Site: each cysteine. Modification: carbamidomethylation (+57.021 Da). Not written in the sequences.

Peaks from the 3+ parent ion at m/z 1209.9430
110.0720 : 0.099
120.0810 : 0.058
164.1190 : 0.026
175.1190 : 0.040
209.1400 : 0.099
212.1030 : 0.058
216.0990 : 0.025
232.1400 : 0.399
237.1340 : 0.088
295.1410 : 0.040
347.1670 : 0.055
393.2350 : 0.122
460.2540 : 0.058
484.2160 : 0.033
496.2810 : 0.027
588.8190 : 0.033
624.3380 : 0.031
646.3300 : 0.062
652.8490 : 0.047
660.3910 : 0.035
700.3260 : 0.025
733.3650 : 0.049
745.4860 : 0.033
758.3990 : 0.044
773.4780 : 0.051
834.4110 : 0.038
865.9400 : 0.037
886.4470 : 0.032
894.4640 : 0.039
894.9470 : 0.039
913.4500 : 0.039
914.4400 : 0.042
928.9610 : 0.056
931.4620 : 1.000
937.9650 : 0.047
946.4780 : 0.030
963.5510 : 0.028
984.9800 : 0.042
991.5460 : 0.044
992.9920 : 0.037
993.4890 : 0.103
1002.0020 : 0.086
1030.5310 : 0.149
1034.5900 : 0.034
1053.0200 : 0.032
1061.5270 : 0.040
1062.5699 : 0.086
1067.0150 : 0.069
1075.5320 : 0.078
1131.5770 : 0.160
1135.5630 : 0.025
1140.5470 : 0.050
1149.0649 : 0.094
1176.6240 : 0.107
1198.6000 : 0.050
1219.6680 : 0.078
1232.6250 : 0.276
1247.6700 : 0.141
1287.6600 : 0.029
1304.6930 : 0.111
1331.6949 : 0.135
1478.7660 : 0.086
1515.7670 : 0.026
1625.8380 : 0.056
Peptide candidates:
#1 HVRPGLLSMANAGPNTNGSQFFVTTVPTSWLDGR [near certain]
Elemental formula: C160H247N47O48S | Theoretical neutral mass: 3626.8052 Da | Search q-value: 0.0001 | From protein: Peptidyl-prolyl cis-trans isomerase, mitochondrial (csr-1, P10255) | Protein's organism: Neurospora crassa | Precursor neutral mass: 3626.807 Da | Order taken from the database: H1-V2, P4-L6, S8-M9, A10-N11, P14-N15, T16-N17, G18-S19
Ion assignments: 931.4620 = y8 | 232.1400 = y2 | 1232.6250 = y11 | 1131.5770 = y10 | 1030.5310 = y9 | 1247.6700 = b12 | 1331.6949 = y12 | 393.2350 = b3 | 1304.6930 = b13 | 1176.6240 = b11 | 993.4890 = b20-NH3++ | 209.1400 = a2 | 110.0720 = Imm-H | 1149.0649 = b22++ | 237.1340 = b2 | 1478.7660 = y13 | 1002.0020 = b20++ | 1219.6680 = a12 | 1075.5320 = b21++ | 1067.0150 = b21-NH3++ | 646.3300 = y5 | 460.2540 = y4 | 120.0810 = Imm-F | 212.1030 = int PN | 1625.8380 = y14 | 928.9610 = b19-H2O++ | 347.1670 = y3 | 773.4780 = b7 | 1198.6000 = b23++ | 1140.5470 = b22-NH3++ | 733.3650 = y6 | 937.9650 = b19++ | 652.8490 = b13++ | 991.5460 = b9 | 758.3990 = b15++ | 914.4400 = y8-NH3 | 175.1190 = y1 | 913.4500 = y8-H2O | 834.4110 = y7 | 865.9400 = b17++ | 992.9920 = b20-H2O++ | 660.3910 = b6 | 588.8190 = b11++ | 745.4860 = a7 | 484.2160 = int PNTNG | 624.3380 = b12++ | 1287.6600 = b13-NH3 | 963.5510 = a9 | 496.2810 = b9++ | 700.3260 = int PTSWLD | 216.0990 = int NT

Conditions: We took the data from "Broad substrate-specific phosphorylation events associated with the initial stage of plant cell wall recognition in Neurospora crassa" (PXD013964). Sample source (organism): Neurospora crassa. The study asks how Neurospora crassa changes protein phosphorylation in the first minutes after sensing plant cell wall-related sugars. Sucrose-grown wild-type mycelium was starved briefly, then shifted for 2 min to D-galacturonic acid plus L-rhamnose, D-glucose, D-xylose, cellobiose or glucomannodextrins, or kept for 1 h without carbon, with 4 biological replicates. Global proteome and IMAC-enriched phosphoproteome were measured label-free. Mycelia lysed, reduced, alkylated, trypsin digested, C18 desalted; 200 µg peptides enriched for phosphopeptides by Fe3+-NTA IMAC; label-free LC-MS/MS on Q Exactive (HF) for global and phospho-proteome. Sample conditions: strain: FGSC 2489; genotype: wild type; medium: Vogel's salts, pre-grown on 2% sucrose; treatment: glucomannodextrins; dose: 2 mM; time: 2 minute. Peptides were produced with trypsin as the protease.